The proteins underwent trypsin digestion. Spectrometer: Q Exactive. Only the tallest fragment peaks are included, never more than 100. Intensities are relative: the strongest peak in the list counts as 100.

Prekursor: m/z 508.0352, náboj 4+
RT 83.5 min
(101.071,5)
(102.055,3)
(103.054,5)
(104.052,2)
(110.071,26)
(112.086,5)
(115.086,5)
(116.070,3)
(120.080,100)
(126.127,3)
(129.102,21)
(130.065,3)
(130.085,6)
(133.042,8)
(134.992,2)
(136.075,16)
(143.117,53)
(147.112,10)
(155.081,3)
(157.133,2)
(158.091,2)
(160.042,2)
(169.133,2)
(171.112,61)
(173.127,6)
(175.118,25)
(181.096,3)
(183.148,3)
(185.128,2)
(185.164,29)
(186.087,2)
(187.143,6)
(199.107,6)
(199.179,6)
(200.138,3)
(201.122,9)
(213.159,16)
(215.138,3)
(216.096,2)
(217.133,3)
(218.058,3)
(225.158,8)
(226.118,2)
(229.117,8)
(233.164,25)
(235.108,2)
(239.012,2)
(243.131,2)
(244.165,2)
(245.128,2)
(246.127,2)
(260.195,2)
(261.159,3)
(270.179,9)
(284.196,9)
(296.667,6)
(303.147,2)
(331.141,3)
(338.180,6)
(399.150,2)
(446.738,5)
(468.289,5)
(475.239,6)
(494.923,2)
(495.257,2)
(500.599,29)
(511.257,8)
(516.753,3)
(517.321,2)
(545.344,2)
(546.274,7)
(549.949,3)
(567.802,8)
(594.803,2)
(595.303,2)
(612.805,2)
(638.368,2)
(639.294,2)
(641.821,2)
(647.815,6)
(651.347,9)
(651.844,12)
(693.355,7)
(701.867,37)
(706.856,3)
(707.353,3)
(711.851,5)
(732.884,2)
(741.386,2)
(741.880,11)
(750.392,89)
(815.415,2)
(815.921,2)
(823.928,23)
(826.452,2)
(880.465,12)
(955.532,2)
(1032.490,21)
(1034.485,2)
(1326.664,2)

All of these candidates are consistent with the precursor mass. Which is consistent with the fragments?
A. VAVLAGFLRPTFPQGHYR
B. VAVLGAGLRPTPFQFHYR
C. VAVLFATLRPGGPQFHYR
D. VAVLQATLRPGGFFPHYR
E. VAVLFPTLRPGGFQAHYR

E, peptide VAVLFPTLRPGGFQAHYR. The counts of b and y ions that match are 7 for A, 7 for B, 9 for C, 7 for D and 15 for E.

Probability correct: 99%
Annotation:
mz,ion
101.07,Imm-Q
110.07,Imm-H
112.09,Imm-R-NH3
120.08,Imm-F
136.08,Imm-Y
143.12,a(2)
155.08,internal PG
158.09,y(1)-NH3
171.11,b(2)
175.12,y(1)
181.10,internal PT-H2O
185.16,internal VL-CO
187.14,internal TL-CO
199.11,internal PT
213.16,internal VL
215.14,internal TL
217.13,internal FP-CO
233.16,internal LF-CO
245.13,internal FP
261.16,internal LF
270.18,b(3)
284.20,internal AVL
338.18,y(2)
468.29,internal PTLR
475.24,y(3)
500.60,y(13)+++
516.75,y(9)++
546.27,y(4)
594.80,y(10)++
595.30,y(10)++ M+1
651.35,y(11)++
651.84,y(11)++ M+1
693.36,y(12)-NH3++
701.87,y(12)++
741.39,y(13)-H2O++
741.88,y(13)-NH3++
750.39,y(13)++
815.42,y(14)-NH3++
815.92,y(14)-NH3++ M+1
823.93,y(14)++
880.47,y(15)++
1032.49,y(9)